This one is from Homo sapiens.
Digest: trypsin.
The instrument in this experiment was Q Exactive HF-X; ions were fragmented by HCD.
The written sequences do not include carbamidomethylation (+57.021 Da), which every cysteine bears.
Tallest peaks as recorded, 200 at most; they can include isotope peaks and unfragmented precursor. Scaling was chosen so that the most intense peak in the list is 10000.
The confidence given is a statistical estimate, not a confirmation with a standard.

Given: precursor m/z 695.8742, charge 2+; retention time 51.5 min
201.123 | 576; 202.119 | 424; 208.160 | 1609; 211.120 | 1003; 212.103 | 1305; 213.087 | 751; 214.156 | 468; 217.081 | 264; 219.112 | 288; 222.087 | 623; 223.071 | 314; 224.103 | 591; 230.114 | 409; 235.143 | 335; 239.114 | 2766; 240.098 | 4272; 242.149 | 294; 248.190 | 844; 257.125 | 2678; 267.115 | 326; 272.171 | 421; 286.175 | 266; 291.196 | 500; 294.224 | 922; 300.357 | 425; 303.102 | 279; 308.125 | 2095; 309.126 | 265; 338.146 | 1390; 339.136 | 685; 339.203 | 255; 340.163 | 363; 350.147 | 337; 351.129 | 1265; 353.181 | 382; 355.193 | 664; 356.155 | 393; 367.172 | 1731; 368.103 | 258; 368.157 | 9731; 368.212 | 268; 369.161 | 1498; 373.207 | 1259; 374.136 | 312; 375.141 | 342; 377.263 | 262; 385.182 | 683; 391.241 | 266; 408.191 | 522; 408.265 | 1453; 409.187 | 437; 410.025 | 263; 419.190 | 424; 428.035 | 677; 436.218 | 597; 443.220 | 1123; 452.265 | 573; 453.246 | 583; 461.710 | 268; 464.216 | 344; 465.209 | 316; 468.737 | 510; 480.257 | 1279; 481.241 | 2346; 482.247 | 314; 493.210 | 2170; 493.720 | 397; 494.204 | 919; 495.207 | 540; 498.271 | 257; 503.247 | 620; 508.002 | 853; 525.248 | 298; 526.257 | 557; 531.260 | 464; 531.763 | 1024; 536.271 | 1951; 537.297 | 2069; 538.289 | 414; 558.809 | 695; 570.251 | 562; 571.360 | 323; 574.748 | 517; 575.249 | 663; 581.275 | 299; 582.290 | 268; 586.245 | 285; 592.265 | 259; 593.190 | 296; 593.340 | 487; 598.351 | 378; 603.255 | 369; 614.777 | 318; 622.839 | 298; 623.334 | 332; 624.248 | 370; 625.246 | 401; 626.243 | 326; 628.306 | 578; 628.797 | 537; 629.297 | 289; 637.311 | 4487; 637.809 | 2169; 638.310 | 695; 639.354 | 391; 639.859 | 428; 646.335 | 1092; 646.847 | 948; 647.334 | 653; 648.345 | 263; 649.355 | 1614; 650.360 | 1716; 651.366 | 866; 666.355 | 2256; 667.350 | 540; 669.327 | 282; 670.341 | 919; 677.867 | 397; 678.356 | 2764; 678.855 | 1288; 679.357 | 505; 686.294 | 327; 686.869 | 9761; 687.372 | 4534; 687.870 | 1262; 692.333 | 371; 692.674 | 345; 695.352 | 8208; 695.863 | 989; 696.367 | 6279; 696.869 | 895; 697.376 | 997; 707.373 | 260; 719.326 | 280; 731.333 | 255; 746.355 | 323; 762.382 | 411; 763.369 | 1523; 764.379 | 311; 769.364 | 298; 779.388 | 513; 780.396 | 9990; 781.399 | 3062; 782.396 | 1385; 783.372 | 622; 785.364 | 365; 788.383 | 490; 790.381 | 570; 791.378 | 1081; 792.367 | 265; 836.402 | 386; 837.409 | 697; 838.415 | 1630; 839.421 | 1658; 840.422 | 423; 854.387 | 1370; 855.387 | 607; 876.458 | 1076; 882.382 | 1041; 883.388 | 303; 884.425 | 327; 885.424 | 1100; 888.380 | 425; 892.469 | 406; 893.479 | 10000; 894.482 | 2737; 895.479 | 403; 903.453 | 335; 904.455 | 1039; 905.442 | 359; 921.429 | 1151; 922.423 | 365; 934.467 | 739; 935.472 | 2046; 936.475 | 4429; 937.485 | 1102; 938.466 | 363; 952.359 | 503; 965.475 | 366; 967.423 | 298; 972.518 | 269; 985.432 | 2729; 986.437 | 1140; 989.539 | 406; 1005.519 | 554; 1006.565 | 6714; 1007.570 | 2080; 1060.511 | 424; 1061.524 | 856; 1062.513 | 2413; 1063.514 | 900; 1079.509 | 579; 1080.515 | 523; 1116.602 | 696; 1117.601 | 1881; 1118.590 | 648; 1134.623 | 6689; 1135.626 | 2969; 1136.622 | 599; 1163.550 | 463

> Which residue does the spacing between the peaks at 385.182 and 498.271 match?
Gap: 113.089 | Match: leucine or isoleucine (L/I) | Residue mass: 113.084

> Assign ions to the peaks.
294.224 is y2, 408.265 is y3, 666.355 is y5, 780.396 is y6, 893.479 is y7, 1006.565 is y8, 1134.623 is y9, 257.125 is b2, 385.182 is b3, 498.271 is b4, 391.241 is y3-NH3, 762.382 is y6-H2O, 763.369 is y6-NH3, 876.458 is y7-NH3, 989.539 is y8-NH3, 1116.602 is y9-H2O, 1117.601 is y9-NH3, 558.809 is y9-H2O++, 622.839 is y10-H2O++, 623.334 is y10-NH3++, 239.114 is b2-H2O, 240.098 is b2-NH3, 367.172 is b3-H2O, 368.157 is b3-NH3, 480.257 is b4-H2O, 481.241 is b4-NH3, 593.340 is b5-H2O, 837.409 is b7-NH3, 965.475 is b8-H2O, 1079.509 is b9-H2O, 686.869 is precursor-H2O++, 214.156 is internal-QL-CO, 242.149 is internal-QL, 369.161 is b3-NH3 13C, 482.247 is b4-NH3 13C, 687.372 is precursor-H2O++ 13C, 687.870 is precursor-H2O++ 13C2, 764.379 is y6-NH3 13C, 781.399 is y6 13C, 782.396 is y6 13C2, 894.482 is y7 13C, 895.479 is y7 13C2, 1007.570 is y8 13C, 1080.515 is b9-H2O 13C, 1135.626 is y9 13C, 1136.622 is y9 13C2

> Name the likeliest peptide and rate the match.
QQQLLNEENLR[Label:13C(6)]
Posterior probability: 0.99

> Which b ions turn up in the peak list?
b2, b3 and b4.

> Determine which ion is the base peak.
m/z 893.479 corresponds to y7, i.e. the last 7 residues (LNEENLR), charge 1+.

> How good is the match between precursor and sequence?
By calculation the m/z is 695.8727, which means an error of +2.2 ppm.

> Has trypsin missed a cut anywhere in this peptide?
It has none.